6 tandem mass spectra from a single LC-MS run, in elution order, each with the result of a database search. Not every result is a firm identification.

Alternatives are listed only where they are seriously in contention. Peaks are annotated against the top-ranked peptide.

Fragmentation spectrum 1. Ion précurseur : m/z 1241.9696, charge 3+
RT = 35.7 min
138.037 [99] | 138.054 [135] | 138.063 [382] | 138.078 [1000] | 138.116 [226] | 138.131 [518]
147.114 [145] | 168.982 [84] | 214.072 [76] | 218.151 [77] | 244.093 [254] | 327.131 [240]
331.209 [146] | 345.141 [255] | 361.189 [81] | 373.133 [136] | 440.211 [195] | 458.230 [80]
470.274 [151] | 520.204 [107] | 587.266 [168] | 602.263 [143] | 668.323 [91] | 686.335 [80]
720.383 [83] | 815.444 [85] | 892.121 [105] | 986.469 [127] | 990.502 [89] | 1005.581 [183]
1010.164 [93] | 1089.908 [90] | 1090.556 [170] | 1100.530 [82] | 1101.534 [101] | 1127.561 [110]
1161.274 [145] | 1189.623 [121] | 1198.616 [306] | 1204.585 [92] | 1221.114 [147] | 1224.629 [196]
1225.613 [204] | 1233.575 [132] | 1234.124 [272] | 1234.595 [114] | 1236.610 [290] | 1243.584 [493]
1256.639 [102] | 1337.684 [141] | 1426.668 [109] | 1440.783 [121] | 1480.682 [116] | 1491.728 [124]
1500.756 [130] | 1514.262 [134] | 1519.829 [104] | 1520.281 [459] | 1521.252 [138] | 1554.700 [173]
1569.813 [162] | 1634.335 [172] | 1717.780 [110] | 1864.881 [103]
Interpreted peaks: 147.114 -> y1, 1090.556 -> y10, 1189.623 -> y11, 1500.756 -> y14, 244.093 -> b2, 345.141 -> b3, 458.230 -> b4, 587.266 -> b5, 686.335 -> b6, 1100.530 -> b10, 1440.783 -> b13, 327.131 -> b3-H2O, 440.211 -> b4-H2O, 668.323 -> b6-H2O, 1101.534 -> b10 iso1
Call: DQTIEVGDEIIKVGQKPDEEPVDVTGMQLNDAIK
Probability correct: 90%

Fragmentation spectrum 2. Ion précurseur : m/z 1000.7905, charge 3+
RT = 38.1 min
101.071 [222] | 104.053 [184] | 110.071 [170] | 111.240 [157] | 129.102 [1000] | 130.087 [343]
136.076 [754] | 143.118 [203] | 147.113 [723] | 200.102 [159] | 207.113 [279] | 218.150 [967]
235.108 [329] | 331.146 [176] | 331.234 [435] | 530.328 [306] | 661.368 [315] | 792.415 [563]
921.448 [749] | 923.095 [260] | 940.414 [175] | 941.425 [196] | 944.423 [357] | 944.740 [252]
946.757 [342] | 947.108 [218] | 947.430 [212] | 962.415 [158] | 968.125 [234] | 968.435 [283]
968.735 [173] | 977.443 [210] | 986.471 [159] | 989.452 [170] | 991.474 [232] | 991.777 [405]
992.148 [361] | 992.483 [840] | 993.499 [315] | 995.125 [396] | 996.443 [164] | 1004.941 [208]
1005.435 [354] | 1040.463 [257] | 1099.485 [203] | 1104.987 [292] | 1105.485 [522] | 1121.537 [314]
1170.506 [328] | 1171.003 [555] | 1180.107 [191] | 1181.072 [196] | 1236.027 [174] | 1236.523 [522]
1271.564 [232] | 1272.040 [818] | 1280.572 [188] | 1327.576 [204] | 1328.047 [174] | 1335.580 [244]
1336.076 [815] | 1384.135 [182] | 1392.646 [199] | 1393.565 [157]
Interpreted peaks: no ion series assigned
Call: unidentified

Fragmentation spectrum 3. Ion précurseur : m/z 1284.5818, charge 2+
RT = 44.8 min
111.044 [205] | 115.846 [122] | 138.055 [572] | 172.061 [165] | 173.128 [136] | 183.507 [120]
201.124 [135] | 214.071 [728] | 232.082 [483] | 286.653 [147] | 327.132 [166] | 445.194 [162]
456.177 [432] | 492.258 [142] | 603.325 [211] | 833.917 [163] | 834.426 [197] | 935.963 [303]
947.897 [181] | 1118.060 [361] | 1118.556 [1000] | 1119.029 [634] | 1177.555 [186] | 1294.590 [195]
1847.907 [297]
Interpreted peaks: no ion series assigned
Call: unknown

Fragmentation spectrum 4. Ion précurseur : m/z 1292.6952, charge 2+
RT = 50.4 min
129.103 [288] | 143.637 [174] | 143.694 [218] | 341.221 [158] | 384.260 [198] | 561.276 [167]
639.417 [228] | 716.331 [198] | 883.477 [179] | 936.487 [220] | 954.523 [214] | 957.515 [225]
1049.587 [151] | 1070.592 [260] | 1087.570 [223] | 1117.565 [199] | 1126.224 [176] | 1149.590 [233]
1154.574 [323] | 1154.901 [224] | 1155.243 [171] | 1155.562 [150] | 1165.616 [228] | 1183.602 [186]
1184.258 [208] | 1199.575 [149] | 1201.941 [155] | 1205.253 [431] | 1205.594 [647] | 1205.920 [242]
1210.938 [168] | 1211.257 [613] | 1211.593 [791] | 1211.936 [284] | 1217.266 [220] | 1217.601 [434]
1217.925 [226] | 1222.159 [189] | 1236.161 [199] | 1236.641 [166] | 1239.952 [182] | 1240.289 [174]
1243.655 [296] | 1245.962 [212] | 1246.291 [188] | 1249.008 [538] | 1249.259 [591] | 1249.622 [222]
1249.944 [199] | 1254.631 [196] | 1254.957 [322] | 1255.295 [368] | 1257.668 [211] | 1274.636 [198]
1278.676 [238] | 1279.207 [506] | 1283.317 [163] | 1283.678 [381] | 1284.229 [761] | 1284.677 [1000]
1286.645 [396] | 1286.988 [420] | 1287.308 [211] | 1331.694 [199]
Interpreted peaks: no ion series assigned
Call: no peptide assigned

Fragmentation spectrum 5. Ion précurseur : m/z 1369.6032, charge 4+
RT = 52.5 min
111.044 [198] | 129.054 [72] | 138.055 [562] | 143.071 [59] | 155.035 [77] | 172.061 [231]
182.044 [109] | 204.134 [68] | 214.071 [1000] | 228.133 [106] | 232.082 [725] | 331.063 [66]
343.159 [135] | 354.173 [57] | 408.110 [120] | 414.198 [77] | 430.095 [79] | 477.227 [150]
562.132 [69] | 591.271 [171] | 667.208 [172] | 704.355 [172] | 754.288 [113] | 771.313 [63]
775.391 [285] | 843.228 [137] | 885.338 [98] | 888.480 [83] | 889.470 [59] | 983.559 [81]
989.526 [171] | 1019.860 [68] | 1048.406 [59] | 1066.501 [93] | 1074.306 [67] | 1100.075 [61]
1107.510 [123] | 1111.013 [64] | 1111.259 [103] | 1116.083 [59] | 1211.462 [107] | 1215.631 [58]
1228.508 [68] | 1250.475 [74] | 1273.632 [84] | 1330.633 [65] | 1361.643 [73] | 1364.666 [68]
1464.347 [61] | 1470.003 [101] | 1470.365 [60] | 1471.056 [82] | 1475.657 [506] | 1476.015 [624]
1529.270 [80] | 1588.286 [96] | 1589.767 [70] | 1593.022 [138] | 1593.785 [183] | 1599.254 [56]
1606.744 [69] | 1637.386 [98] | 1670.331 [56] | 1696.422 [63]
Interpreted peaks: no ion series assigned
Call: not identified

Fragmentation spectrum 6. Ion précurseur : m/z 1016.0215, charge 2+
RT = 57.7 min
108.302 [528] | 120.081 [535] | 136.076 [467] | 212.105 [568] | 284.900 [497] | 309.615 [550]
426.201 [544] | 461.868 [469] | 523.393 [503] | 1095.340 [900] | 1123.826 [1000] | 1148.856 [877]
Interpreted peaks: no ion series assigned
Call: unknown

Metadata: Species in the dataset: Cellulophaga lytica and Pseudosulfitobacter pseudonitzschiae. Conditions of this sample: material: cells from agar colonies; medium: RMAR agar (1.2% agar). Digestion: trypsin. These are HCD spectra acquired on Orbitrap Exploris 480.